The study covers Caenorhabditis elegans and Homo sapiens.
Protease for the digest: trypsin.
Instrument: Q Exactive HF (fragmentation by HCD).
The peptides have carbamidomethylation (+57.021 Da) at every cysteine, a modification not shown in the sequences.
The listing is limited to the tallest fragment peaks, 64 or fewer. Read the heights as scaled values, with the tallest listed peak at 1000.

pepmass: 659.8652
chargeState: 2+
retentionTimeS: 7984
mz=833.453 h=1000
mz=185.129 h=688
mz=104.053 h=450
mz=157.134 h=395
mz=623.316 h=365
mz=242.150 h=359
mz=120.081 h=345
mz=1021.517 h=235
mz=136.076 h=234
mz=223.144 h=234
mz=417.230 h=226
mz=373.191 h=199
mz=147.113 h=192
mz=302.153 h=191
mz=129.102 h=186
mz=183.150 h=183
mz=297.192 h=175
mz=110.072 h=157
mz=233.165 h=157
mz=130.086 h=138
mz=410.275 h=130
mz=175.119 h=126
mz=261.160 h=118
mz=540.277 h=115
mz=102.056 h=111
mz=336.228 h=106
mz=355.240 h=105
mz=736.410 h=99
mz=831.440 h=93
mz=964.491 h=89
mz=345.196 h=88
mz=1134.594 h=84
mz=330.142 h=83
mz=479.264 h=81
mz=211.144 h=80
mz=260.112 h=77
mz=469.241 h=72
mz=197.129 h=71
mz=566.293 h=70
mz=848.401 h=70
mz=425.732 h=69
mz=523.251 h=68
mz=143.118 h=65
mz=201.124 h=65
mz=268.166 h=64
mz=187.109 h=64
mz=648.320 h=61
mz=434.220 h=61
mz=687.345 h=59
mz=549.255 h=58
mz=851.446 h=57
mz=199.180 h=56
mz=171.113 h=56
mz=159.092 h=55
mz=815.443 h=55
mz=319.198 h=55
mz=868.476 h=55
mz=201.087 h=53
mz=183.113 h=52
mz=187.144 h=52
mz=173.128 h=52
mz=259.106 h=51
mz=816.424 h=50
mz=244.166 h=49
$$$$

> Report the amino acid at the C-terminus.
K (lysine).

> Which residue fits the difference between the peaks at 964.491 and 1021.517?
Peak-to-peak difference 57.026; matches glycine (G), residue mass 57.021.

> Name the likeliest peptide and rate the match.
IALGMPIGSNAFK
Confidence: high, 99%
Other contenders: none close

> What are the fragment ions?
147.113 = y1, 479.264 = y4, 566.293 = y5, 623.316 = y6, 833.453 = y8, 417.230 = y8++, 964.491 = y9, 1021.517 = y10, 1134.594 = y11, 185.129 = b2, 129.102 = y1-H2O, 130.086 = y1-NH3, 815.443 = y8-H2O, 816.424 = y8-NH3, 157.134 = a2, 143.118 = int LG-CO, 171.113 = int LG, 183.150 = int PI-CO, 211.144 = int PI, 242.150 = int ALG, 259.106 = int GSN, 268.166 = int PIG, 302.153 = int LGM, 330.142 = int GSNA, 373.191 = int ALGM, 469.241 = int PIGSN, 540.277 = int PIGSNA, 104.053 = immonium M, 120.081 = immonium F

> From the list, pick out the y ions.
y1, y4, y5, y6, y8, y9, y10 and y11.

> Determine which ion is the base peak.
The signal at m/z 833.453 is annotated y8: the last 8 residues (PIGSNAFK), charge 1+.